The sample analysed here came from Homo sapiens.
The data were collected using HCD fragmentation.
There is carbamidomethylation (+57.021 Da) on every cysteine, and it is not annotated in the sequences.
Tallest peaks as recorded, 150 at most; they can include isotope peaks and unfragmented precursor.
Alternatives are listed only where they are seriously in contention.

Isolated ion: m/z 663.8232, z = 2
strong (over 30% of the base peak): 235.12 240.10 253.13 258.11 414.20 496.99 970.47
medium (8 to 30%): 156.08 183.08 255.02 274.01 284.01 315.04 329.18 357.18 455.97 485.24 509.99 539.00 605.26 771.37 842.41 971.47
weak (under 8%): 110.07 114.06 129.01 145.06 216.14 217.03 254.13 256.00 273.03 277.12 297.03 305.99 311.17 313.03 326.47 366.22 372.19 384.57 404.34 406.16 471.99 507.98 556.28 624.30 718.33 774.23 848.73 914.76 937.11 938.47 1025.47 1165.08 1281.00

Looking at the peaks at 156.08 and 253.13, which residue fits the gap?
With a residue mass of 97.05, proline (P) matches the gap of 97.05.

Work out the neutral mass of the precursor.
Applying (m/z − 1.00728) × 2 yields 1325.632 Da.

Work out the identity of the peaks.
m/z 156.08: y1
m/z 253.13: y2
m/z 366.22: y3
m/z 624.30: y5
m/z 771.37: y6
m/z 842.41: y7
m/z 970.47: y9
m/z 114.06: b1
m/z 258.11: b3
m/z 357.18: b4
m/z 414.20: b5
m/z 485.24: b6
m/z 556.28: b7
m/z 235.12: y2-H2O
m/z 183.08: b2-H2O
m/z 240.10: b3-H2O
m/z 329.18: a4
m/z 145.06: int(SG)
m/z 277.12: int(FE)
m/z 406.16: int(FEE)
m/z 110.07: immonium H
m/z 254.13: y2 M+1
m/z 971.47: y9 M+1

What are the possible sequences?
#1 [Acetyl]-ASGVGAAFEELPH: confident